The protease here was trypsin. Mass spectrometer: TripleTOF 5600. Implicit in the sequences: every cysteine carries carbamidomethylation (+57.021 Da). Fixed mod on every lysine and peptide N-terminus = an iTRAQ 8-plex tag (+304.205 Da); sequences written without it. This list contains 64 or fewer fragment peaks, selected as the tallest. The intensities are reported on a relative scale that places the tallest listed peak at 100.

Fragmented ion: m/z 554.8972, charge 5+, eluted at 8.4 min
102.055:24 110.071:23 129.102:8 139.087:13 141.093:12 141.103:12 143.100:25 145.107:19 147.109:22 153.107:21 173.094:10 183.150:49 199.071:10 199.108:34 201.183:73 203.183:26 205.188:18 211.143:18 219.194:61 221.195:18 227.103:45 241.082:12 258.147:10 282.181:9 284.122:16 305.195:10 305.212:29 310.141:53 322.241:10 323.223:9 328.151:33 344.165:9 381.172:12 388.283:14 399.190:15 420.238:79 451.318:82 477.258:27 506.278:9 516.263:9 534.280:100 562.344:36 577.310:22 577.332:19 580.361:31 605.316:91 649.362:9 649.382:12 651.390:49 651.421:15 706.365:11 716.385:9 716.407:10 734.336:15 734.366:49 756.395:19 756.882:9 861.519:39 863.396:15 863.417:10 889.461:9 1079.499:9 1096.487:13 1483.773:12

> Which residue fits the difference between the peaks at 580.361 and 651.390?
The two peaks differ by 71.029; this matches alanine (A), residue mass 71.037.

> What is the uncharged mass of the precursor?
From (m/z − 1.00728) × 5 we get 2769.450 Da.

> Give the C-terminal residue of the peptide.
Residue: lysine (K).

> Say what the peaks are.
451.318 -> y1 +K, 580.361 -> y2 +E, 651.390 -> y3 +A, 861.519 -> y5 +PI, 420.238 -> b1 +D, 477.258 -> b2 +G, 534.280 -> b3 +G, 605.316 -> b4 +A, 734.366 -> b5 +E, 863.396 -> b6 +E, 1079.499 -> b8 +SE, 756.395 -> b9²⁺ +K, 562.344 -> y2-H2O, 516.263 -> b3-H2O, 506.278 -> a3, 706.365 -> a5, 183.150 -> internal-PI-CO, 199.108 -> internal-PE-CO, 211.143 -> internal-PI, 227.103 -> internal-PE, 282.181 -> internal-API, 310.141 -> internal-PET-H2O, 328.151 -> internal-PET, 649.382 -> internal-SEK, 102.055 -> E immonium, 305.212 -> tag ion

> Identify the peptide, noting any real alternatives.
DGGAEESEKPETAPIAEK - 99%

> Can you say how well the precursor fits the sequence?
The calculated m/z comes out at 554.9033, for an error of -11.0 ppm.

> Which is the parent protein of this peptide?
MBD domain-containing protein (Ahy_B01g055378, A0A445AW10), residues 290 to 307.

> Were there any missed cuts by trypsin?
Zero missed sites.